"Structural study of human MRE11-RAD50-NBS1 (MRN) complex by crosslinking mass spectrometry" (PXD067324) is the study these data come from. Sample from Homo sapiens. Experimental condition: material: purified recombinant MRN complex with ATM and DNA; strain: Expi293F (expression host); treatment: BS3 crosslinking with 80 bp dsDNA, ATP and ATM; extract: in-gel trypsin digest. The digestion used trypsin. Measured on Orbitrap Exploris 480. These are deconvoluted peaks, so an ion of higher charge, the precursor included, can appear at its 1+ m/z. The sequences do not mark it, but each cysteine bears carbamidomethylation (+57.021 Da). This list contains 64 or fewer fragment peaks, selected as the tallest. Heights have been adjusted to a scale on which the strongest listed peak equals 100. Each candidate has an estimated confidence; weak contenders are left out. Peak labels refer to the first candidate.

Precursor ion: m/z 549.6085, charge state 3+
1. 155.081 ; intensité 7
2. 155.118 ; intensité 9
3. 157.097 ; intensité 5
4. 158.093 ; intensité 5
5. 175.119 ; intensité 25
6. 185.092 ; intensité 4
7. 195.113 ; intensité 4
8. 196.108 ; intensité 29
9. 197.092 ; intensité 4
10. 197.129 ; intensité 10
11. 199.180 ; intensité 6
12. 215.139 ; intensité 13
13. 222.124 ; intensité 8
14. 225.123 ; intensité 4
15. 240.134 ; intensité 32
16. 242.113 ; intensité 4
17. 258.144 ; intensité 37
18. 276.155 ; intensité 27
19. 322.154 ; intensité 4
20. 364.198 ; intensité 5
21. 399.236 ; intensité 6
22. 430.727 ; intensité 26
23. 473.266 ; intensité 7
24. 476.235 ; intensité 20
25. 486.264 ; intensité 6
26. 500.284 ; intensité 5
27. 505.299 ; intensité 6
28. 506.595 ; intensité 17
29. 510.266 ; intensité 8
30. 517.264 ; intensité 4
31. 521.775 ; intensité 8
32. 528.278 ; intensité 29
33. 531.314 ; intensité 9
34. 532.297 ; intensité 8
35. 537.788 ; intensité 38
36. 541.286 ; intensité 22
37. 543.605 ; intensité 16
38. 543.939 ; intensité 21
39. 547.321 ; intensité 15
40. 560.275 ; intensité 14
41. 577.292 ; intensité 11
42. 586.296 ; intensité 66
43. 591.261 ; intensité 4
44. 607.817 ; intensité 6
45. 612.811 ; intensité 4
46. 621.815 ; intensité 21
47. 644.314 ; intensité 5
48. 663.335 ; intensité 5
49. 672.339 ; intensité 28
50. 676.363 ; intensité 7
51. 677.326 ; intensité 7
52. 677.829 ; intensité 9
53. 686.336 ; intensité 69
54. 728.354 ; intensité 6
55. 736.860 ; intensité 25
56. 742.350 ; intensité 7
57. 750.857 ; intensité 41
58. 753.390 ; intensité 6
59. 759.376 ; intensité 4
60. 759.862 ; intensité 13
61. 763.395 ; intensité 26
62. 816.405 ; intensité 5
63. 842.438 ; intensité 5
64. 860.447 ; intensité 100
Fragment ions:
  215.14 a2
  225.12 b2-H2O
  258.14 y2-H2O
  276.16 y2
  399.24 b3
  476.24 y4
  500.28 a4
  506.60 y12 3+
  510.27 b4-H2O
  528.28 b4
  543.61 p-H2O 3+
  543.94 p-NH3 3+
  560.28 y9 2+
  577.29 b9-H2O 2+
  586.30 b9 2+
  591.26 y5
  612.81 b10-H2O 2+
  621.82 b10 2+
  644.31 int PQFRD
  677.33 b11-H2O 2+
  677.83 b11-NH3 2+
  686.34 b11 2+
  742.35 b12-NH3 2+
  750.86 b12 2+
  753.39 b6
Peptide matches: {"ELREPQFRDAEEK": "high, 99%"}
Chemical formula: C70H111N21O25; Theoretical neutral mass: 1645.8060 Da; Matched intensity: 46%; Bond coverage: 9 of 12; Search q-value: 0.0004; Species: Homo sapiens; Precursor neutral mass: 1645.804 Da